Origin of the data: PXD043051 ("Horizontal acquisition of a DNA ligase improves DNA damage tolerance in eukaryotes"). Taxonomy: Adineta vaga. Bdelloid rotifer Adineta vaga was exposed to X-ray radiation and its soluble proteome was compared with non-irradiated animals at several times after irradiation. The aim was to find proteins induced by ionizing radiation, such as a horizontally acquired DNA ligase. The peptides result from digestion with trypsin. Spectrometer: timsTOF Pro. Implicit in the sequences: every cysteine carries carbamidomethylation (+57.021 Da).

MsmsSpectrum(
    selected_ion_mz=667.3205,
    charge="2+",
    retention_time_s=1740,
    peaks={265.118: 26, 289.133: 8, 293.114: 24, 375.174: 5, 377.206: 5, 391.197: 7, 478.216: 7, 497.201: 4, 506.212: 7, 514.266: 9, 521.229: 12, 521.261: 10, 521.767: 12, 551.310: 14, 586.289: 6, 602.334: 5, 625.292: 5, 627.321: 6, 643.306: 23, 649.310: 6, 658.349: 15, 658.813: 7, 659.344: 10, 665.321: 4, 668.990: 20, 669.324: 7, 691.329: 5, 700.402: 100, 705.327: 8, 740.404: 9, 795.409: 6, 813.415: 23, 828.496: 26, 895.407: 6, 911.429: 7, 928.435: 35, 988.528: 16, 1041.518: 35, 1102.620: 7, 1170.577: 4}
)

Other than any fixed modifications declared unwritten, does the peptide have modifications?
None.

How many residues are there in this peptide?
Residues: 11.

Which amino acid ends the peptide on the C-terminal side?
Residue: lysine (K).

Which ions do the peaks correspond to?
377.206: y3, 514.266: y4, 643.306: y5, 813.415: y7, 928.435: y8, 1041.518: y9, 521.261: y9^2+, 1170.577: y10, 293.114: b2, 521.229: b4, 691.329: b6, 625.292: y5-18, 795.409: y7-18, 265.118: a2, 658.813: prec-17^2+, 497.201: internal-EHTE, 521.767: y9^2+ isotope

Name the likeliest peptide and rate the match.
YELDGIEHTEK
Reliability: secure, 99%
Likely also present: MTLCKPLVSER, charge 2, m/z 667.36; its peaks: 391.197: y3, 506.212: b4, 700.402: y6, 828.496: y7, 988.528: y8